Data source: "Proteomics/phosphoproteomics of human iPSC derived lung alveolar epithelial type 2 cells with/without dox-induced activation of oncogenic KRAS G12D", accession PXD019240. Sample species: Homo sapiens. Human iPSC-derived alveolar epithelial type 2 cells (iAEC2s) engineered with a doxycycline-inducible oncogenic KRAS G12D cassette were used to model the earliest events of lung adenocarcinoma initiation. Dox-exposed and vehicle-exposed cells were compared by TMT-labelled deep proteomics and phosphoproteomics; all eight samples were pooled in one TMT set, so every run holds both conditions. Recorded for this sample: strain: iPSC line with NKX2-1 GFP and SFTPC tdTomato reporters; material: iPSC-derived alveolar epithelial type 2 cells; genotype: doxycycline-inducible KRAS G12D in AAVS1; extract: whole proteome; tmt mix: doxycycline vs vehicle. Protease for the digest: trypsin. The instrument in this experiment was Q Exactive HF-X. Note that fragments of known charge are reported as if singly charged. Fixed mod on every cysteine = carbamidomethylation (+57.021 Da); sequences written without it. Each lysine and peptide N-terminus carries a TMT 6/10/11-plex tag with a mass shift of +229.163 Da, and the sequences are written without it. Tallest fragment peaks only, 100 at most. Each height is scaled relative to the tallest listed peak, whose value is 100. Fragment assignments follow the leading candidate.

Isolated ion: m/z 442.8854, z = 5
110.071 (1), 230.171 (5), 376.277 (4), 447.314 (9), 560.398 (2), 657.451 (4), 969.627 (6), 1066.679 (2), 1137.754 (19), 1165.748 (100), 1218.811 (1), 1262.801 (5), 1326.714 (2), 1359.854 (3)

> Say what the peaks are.
230.17 = intact tag, 376.28 = y1, 447.31 = y2, 560.40 = y3, 657.45 = y4, 969.63 = b4, 1066.68 = b5, 1137.75 = a6, 1165.75 = b6, 1262.80 = b7, 1359.85 = b8

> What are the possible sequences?
RPEKPVPPPPPIAK
Confidence: high, 99%
Other contenders: n/a

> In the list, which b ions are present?
b4, b5, b6, b7 and b8.